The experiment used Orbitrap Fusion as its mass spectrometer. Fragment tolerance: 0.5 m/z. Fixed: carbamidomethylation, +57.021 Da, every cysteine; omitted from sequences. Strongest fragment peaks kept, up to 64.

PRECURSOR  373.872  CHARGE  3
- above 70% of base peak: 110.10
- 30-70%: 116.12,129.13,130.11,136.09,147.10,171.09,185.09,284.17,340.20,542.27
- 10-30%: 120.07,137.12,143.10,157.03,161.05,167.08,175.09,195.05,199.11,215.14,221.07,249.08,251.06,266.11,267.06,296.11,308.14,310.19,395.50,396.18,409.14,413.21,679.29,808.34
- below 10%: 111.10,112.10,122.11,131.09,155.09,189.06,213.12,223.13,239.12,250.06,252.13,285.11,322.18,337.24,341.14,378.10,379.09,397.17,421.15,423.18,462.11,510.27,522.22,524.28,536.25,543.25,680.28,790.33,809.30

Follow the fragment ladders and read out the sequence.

Converting the precursor at m/z 373.872 (3+) to neutral mass gives 1118.594 Da.

y ladder, starting at 19.018 for water plus a proton, read from the C-terminus:
y 185.09: +166.07 = residues left unassigned
y 284.17: +99.08 = V
y 413.21: +129.04 = E
y 542.27: +129.06 = E
y 679.29: +137.02 = H
y 808.34: +129.05 = E
Step from the last y ion to MH+: 311.26 = residues left unassigned

Sequence with mass gaps: [311.26]EHEEV[166.07].

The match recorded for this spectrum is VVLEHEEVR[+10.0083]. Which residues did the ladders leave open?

311.26: VVL, 311.221 by calculation
166.07: R[+10.0083], 166.109 by calculation
Calculated mass 1118.596 Da; observed 1118.594 Da.

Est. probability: 0.99
Assignments:
imm. H	110.10
y1-H2O	167.08
a2	171.09
y1	185.09
b2	199.11
b4²⁺	221.07
y2-H2O	266.11
y2	284.17
y7³⁺	308.14
y5²⁺	340.20
y3	413.21
y4-H2O	524.28
y4	542.27
y4 M+1	543.25
y5	679.29
y5 M+1	680.28
y6-H2O	790.33
y6	808.34
y6 M+1	809.30